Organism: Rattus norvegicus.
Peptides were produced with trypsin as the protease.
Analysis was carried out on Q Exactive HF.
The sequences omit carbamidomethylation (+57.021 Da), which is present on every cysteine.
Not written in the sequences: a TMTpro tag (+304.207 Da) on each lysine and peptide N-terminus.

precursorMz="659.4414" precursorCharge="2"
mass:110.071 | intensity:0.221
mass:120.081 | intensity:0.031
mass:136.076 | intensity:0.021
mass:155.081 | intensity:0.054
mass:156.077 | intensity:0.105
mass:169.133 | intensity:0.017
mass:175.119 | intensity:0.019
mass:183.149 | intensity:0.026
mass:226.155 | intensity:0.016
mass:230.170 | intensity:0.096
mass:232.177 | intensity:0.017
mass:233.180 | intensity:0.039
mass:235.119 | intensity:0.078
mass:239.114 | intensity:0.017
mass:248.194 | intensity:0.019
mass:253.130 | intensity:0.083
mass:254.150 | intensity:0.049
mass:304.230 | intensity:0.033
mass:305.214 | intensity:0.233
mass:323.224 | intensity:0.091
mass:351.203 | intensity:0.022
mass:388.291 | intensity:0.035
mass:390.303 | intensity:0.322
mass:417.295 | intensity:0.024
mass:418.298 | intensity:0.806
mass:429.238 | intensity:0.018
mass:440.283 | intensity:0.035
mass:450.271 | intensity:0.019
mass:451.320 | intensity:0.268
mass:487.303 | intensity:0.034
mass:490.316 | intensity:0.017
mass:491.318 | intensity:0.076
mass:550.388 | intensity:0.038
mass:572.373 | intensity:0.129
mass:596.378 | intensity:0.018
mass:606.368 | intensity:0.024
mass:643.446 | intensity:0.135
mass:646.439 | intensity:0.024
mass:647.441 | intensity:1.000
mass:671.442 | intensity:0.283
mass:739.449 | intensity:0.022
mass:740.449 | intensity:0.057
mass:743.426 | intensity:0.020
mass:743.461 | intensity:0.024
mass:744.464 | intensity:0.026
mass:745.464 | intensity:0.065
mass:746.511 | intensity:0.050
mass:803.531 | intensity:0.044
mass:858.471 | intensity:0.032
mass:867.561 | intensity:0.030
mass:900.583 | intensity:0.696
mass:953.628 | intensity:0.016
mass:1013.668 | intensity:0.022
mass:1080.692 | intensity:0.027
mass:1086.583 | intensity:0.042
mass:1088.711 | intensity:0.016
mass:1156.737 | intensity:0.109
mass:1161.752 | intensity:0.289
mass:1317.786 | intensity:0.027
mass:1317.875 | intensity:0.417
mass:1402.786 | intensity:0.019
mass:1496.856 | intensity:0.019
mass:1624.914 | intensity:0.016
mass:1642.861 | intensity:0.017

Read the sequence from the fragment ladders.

The neutral mass of the precursor (m/z 659.4414, 2+) is 1316.868 Da.

Reading the y ions from the C-terminus, with water plus a proton (19.018) as the start:
y1 451.320: +432.302 = K(+304.21)
y2 550.388: +99.068 = V
y3 647.441: +97.053 = P
y4 746.511: +99.070 = V
y5 803.531: +57.020 = G
y6 900.583: +97.052 = P
The gap from the last y ion to the whole peptide (MH+) is 417.29, which corresponds to L/I with the terminal +304.21

b series read N-terminus first; origin at a proton (1.007):
b1 418.298: +417.291 = L/I with the terminal +304.21
b3 572.373: +154.075 = perhaps G + P (order unknown)
b4 671.442: +99.069 = V
b6 867.561: +196.119 = perhaps P + V (order unknown)
Difference between MH+ less water and the last b ion: 432.30 = K(+304.21)

The peptide assignment is LPGVPVK, for which the calculated mass is 1316.868 Da. The steps do not tell L from I, so the letters chosen there are not shown by the ladders.

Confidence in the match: very high, 99%
Labelled peaks: 647.441 is y3, 418.298 is b1, 900.583 is y6, 1317.875 is precursor, 390.303 is a1, 671.442 is b4, 451.320 is y1, 305.214 is whole tag, 643.446 is a4, 572.373 is b3, 155.081 is internal PG, 746.511 is y4, 254.150 is internal PGV, 803.531 is y5, 550.388 is y2, 867.561 is b6, 351.203 is internal PGVP, 450.271 is internal PGVPV